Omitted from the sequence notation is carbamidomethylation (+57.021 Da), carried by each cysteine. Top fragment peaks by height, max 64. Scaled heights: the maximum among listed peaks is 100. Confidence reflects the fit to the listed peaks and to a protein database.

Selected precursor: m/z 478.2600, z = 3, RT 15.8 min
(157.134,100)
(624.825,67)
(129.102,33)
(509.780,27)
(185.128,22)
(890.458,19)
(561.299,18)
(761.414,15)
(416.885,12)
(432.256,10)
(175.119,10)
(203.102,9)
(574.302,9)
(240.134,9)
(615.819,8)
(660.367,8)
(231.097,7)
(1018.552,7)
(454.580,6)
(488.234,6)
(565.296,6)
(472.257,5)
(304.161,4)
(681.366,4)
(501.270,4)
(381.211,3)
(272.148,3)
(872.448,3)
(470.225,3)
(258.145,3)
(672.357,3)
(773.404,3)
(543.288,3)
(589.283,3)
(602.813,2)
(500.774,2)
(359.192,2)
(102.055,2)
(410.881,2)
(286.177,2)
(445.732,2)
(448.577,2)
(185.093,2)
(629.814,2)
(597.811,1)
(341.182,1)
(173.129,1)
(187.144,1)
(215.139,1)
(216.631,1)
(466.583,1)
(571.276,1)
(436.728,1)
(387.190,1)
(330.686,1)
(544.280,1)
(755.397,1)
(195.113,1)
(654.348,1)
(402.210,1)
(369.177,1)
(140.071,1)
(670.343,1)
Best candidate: AITEKETVEKER
Match probability: 99%
Modified residues: none
Calculated mass: 1431.7569 Da
Mass error: +0.9 ppm
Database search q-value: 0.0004
Source protein: Secretogranin-3 (Scg3, P47867)
Order not shown by the fragments: none
Ions assigned:
  102.055 imm E
  157.134 a2
  175.119 y1
  185.128 b2
  187.144 internal IT-CO
  203.102 internal TE-CO
  215.139 internal IT
  216.631 y3++
  231.097 internal TE
  240.134 internal EK-H2O
  258.145 internal EK
  272.148 y4-H2O++
  286.177 b3
  304.161 y2
  330.686 y5++
  341.182 internal TEK-H2O
  359.192 internal TEK
  369.177 internal EKE-H2O
  381.211 y6++
  387.190 internal EKE
  416.885 y10+++
  432.256 y3
  436.728 y7-H2O++
  445.732 y7++
  454.580 y11+++
  472.257 parent-H2O+++
  488.234 internal TEKE
  500.774 y8-H2O++
  509.780 y8++
  543.288 y4-H2O
  561.299 y4
  565.296 y9-H2O++
  574.302 y9++
  615.819 y10-H2O++
  624.825 y10++
  654.348 b6-H2O
  660.367 y5
  672.357 b6
  681.366 y11++
  755.397 b7-H2O
  761.414 y6
  773.404 b7
  872.448 y7-H2O
  890.458 y7
  1018.552 y8

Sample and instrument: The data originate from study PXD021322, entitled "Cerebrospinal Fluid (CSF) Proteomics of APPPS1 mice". The sample was taken from Mus musculus. 5 µL CSF denatured in urea/thiourea, reduced with DTT, alkylated with IAA, digested with LysC and trypsin, desalted on C18 StageTips; label-free 270 min nanoLC on 50 cm PepMap C18, Q Exactive top-10 DDA, two technical replicates. Enzyme: trypsin. The peptide ions were fragmented by HCD; the mass spectrometer was Q Exactive.